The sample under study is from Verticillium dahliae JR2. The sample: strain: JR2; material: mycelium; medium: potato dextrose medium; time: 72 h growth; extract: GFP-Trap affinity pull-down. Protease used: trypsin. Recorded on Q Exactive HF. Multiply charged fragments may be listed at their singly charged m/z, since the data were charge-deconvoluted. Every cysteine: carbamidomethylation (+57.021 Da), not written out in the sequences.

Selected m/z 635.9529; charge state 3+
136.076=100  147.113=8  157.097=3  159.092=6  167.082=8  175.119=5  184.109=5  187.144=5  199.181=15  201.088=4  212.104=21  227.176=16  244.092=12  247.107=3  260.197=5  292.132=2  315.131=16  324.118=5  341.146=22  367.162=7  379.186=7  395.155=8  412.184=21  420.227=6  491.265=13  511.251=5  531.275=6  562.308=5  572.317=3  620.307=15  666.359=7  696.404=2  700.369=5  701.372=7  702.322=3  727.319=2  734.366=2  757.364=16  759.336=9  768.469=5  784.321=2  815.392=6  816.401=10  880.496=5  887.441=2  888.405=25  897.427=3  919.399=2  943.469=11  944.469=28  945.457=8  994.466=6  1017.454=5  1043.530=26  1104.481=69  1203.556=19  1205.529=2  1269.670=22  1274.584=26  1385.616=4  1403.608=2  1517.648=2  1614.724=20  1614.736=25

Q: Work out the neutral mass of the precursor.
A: Result 1904.837 Da; calc: (m/z − 1.00728) × 3.

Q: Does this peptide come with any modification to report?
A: No, there is none to report.

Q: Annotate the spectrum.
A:
147.11,y(1)
260.20,y(2)
420.23,y(3)
491.27,y(4)
620.31,y(5)
757.36,y(6)
379.19,y(6)++
888.41,y(7)
1017.45,y(8)
1104.48,y(9)
1203.56,y(10)
1274.58,y(11)
702.32,y(12)++
759.34,y(13)++
1614.72,y(14)
292.13,b(3)
1385.62,y(12)-H2O
184.11,int(PN-CO)
201.09,int(EA)
212.10,int(PN)
244.09,int(NE)
315.13,int(NEA)
341.15,int(PNE)
412.18,int(PNEA)
511.25,int(PNEAV)
136.08,imm(Y)

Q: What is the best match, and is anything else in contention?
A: GAYPNEAVSEMHEACLK (secure, 99%)

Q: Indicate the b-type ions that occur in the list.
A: b3.

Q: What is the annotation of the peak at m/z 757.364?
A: That peak, m/z 757.364, is y(6): the last 6 residues (HEACLK), charge 1+.